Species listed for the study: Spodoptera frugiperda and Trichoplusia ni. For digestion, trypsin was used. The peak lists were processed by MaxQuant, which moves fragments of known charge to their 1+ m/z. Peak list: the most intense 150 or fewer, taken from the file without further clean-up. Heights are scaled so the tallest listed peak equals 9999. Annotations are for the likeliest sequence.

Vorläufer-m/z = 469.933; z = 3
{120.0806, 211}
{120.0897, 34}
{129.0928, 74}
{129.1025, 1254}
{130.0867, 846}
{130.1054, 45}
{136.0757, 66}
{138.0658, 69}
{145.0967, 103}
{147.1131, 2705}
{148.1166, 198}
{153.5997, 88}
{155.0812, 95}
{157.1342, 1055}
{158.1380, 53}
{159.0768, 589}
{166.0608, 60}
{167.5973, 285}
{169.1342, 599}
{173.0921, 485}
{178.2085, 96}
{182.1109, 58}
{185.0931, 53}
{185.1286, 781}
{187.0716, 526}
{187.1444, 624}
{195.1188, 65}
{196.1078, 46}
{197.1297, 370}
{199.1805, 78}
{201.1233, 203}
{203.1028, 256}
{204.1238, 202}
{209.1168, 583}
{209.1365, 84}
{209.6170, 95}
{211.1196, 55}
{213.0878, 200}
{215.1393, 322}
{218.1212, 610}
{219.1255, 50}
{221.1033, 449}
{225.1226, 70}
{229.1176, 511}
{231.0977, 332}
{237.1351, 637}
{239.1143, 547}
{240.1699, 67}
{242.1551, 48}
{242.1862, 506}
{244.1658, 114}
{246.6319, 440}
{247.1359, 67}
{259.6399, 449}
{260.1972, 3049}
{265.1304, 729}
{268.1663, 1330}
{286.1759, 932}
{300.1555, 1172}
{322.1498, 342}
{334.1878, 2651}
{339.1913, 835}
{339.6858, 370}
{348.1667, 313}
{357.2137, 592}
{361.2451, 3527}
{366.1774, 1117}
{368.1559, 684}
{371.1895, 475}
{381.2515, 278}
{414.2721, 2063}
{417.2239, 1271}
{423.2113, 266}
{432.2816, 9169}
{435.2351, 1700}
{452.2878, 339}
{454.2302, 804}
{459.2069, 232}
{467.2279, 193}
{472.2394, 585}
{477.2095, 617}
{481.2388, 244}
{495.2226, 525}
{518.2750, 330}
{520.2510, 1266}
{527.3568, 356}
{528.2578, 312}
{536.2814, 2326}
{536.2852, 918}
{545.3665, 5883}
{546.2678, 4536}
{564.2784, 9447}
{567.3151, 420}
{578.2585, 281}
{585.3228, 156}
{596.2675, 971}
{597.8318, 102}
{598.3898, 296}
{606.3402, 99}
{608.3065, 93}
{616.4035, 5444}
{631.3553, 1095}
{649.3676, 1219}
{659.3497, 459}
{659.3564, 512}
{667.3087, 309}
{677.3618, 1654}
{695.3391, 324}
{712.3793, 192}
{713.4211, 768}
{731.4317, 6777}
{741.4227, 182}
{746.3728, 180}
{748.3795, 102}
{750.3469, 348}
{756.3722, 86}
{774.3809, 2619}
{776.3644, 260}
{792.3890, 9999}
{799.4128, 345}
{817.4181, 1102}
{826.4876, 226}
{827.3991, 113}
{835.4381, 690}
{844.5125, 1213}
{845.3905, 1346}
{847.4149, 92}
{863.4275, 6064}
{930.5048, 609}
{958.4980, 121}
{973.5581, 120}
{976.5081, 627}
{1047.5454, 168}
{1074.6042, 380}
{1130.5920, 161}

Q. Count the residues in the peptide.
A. The peptide has 13 residues.

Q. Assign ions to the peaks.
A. 147.1131 y1; 260.1972 y2; 361.2451 y3; 432.2816 y4; 545.3665 y5; 616.4035 y6; 731.4317 y7; 844.5125 y8; 973.5581 y9; 1074.6042 y10; 606.3402 y11 2+; 197.1297 b2; 334.1878 b3; 167.5973 b3 2+; 435.2351 b4; 218.1212 b4 2+; 564.2784 b5; 677.3618 b6; 792.3890 b7; 863.4275 b8; 976.5081 b9; 1047.5454 b10; 129.1025 y1-H2O; 130.0867 y1-NH3; 242.1862 y2-H2O; 414.2721 y4-H2O; 527.3568 y5-H2O; 598.3898 y6-H2O; 713.4211 y7-H2O; 357.2137 y7-H2O 2+; 417.2239 b4-H2O; 209.1168 b4-H2O 2+; 546.2678 b5-H2O; 659.3497 b6-H2O; 774.3809 b7-H2O; 423.2113 b8-H2O 2+; 958.4980 b9-H2O; 1130.5920 b11-H2O; 169.1342 a2; 536.2852 a5; 649.3676 a6; 145.0967 internal AT-CO; 155.0812 internal AT-H2O; 157.1342 internal AL-CO; 159.0768 internal DA-CO; 173.0921 internal AT; 185.1286 internal AL; 187.0716 internal DA; 187.1444 internal TL-CO; 201.1233 internal LD-CO; 203.1028 internal TE-CO; 211.1196 internal HT-CO; 213.0878 internal TE-H2O; 215.1393 internal TL; 221.1033 internal HT-H2O; 229.1176 internal LD; 231.0977 internal TE; 237.1351 internal VH; 239.1143 internal HT; 268.1663 internal LAT-H2O; 286.1759 internal LAT; 300.1555 internal LDA; 368.1559 internal HTE; 459.2069 internal TELD; 467.2279 internal VHTE; 481.2388 internal HTEL; 130.1054 y1-H2O isotope; 148.1166 y1 isotope; 158.1380 internal AL-CO isotope; 209.6170 b4-H2O 2+ isotope

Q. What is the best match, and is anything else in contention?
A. PVHTELDALATLK, probability 99%